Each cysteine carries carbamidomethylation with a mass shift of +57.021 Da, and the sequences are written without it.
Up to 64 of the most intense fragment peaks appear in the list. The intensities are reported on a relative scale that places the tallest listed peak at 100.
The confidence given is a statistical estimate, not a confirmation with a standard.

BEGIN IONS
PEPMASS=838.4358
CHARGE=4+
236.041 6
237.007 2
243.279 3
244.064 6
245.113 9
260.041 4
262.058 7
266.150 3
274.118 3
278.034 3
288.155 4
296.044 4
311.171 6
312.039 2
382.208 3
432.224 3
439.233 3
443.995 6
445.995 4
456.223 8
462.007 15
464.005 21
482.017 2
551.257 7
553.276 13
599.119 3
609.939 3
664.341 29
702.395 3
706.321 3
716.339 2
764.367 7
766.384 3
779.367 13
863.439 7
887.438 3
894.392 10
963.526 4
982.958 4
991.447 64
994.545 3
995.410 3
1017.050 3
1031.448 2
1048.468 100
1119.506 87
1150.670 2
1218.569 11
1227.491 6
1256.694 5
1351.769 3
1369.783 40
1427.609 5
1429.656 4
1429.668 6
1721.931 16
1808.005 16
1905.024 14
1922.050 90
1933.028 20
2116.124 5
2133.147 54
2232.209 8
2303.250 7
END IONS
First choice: SLSWADLVQKKIPPPFNPNVAGPDDIRNFD
How sure: 0.90
Mods: none | Elemental formula: C153H232N40O45 | Calculated mass: 3349.7095 Da | Bond coverage: 13 of 29 | Protein match: Serine/threonine-protein kinase Sgk3 (SGK3, Q96BR1) | Residues: 421-450 | Termini: one end was not made by the enzyme
Matched peaks: 274.118 internal-SW, 288.155 b3, 311.171 internal-PNV, 382.208 internal-PNVA, 439.233 internal-PPPF, 456.223 b4-H2O, 551.257 y4, 553.276 internal-PPPFN, 664.341 y5, 779.367 y6, 894.392 y7, 982.958 y18-NH3++, 991.447 y8, 1031.448 y9-NH3, 1048.468 y9, 1119.506 y10, 1218.569 y11, 1256.694 b11, 1351.769 b12-H2O, 1369.783 b12, 1429.668 y13, 1808.005 b16, 1905.024 b17-NH3, 1922.050 b17, 2116.124 b19-NH3, 2133.147 b19, 2232.209 b20, 2303.250 b21

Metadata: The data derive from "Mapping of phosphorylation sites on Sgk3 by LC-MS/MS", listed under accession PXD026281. Biological source: Homo sapiens. The study maps phosphorylation sites on recombinant human Sgk3 kinase purified from two expression hosts, insect Sf9 cells and human HEK 293T cells, to check stimulation loop, turn motif and hydrophobic motif phosphorylation. Each purified protein was digested with GluC and analysed by LC-MS/MS. The sample: strain: Sf9 insect cells (expression host); material: purified recombinant Sgk3 protein; extract: GluC digest. The proteins had been digested by Glu-C. The instrument used was Q Exactive. Multiply charged fragments may be listed at their singly charged m/z, since the data were charge-deconvoluted.